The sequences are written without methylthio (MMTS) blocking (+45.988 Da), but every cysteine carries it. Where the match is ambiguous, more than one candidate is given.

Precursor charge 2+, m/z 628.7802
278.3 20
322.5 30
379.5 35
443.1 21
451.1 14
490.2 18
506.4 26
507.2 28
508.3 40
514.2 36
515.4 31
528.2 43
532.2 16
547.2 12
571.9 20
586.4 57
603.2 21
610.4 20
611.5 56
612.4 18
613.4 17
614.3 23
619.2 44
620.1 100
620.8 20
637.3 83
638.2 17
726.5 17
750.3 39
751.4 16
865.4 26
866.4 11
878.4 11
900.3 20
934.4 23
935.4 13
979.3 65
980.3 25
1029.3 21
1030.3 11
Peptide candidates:
1. YNNDIEEGFR (confident)
Modifications: none; Calculated mass: 1255.5469 Da; Precursor error: -0.9 ppm; Intensity explained: 39%; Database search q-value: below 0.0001; Protein: Cathepsin L (BEMITA_LOCUS4250, A0A9P0A2I1); Protein positions: 39-48; Species: Bemisia tabaci; Precursor neutral mass: 1255.546 Da; Residues whose order the peaks leave open: G8-R10
Labelled peaks:
278.3 20 b2
322.5 30 n/a
379.5 35 y3
443.1 21 n/a
451.1 14 n/a
490.2 18 n/a
506.4 26 n/a
507.2 28 b4
508.3 40 y4
514.2 36 n/a
515.4 31 n/a
528.2 43 n/a
532.2 16 n/a
547.2 12 y9++
571.9 20 n/a
586.4 57 n/a
603.2 21 b5-NH3
610.4 20 n/a
611.5 56 n/a
612.4 18 n/a
613.4 17 n/a
614.3 23 n/a
619.2 44 n/a
620.1 100 n/a
620.8 20 n/a
637.3 83 y5
638.2 17 y5 13C
726.5 17 n/a
750.3 39 y6
751.4 16 y6 13C
865.4 26 y7
866.4 11 y7 13C
878.4 11 b7
900.3 20 n/a
934.4 23 n/a
935.4 13 n/a
979.3 65 y8
980.3 25 y8 13C
1029.3 21 n/a
1030.3 11 n/a

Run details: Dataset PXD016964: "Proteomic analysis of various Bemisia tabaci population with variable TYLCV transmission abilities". Species sampled: Bemisia tabaci. The protease used was trypsin. Recorded on LTQ Orbitrap Velos. Fragments were measured at unit resolution, so match them within 0.5 m/z.